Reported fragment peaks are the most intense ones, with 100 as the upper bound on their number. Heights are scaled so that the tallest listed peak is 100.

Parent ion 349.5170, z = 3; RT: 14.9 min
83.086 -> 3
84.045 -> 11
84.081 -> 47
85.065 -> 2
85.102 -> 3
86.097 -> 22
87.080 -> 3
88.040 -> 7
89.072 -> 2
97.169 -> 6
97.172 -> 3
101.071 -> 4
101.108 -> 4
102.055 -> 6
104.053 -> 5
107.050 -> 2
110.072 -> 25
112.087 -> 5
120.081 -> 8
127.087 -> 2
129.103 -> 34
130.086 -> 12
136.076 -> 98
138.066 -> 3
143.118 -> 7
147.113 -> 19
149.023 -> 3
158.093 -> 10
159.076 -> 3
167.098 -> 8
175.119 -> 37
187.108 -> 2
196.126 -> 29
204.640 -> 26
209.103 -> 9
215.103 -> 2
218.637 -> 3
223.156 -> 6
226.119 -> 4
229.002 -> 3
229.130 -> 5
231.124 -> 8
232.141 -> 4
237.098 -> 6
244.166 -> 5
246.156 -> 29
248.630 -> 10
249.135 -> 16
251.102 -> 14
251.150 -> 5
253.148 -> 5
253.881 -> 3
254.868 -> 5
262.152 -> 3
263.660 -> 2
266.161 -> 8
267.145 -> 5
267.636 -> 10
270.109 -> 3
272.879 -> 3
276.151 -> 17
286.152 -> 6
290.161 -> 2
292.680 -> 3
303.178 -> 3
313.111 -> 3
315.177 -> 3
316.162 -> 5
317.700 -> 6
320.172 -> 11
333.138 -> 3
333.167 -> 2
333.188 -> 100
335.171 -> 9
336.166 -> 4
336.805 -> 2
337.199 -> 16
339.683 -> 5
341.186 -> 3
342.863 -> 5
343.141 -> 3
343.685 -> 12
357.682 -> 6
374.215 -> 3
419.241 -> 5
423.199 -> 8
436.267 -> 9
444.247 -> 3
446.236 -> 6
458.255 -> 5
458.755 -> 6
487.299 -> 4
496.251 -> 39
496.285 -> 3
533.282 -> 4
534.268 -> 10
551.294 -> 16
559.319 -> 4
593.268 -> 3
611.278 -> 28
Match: KHAVDYSAR (99%)
Modified residues: none; Chemical formula: C45H71N15O14; Theoretical neutral mass: 1045.5305 Da; Explained intensity: 62%; Precursor neutral mass: 1045.529 Da
Peak annotations:
* 175.119 = y1
* 246.156 = y2
* 333.188 = y3
* 167.098 = y3++
* 496.251 = y4
* 248.630 = y4++
* 611.278 = y5
* 266.161 = b2
* 337.199 = b3
* 436.267 = b4
* 218.637 = b4++
* 551.294 = b5
* 276.151 = b5++
* 357.682 = b6++
* 158.093 = y1-NH3
* 229.130 = y2-NH3
* 315.177 = y3-H2O
* 316.162 = y3-NH3
* 593.268 = y5-H2O
* 249.135 = b2-NH3
* 320.172 = b3-NH3
* 419.241 = b4-NH3
* 533.282 = b5-H2O
* 534.268 = b5-NH3
* 267.145 = b5-H2O++
* 267.636 = b5-NH3++
* 101.108 = a1
* 159.076 = internal SA
* 187.108 = internal VD-CO
* 209.103 = internal HA
* 215.103 = internal VD
* 251.102 = internal YS
* 423.199 = internal HAVD
* 84.081 = Imm-K-NH3
* 88.040 = Imm-D
* 110.072 = Imm-H
* 112.087 = Imm-R-NH3
* 136.076 = Imm-Y

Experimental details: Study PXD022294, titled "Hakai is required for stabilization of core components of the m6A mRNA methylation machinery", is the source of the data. Organism: Drosophila melanogaster. Recorded for this sample: strain: S2R+; material: cells; genotype: control knockdown (lacZ dsRNA). The proteins had been digested by trypsin. These are HCD spectra acquired on Q Exactive Plus.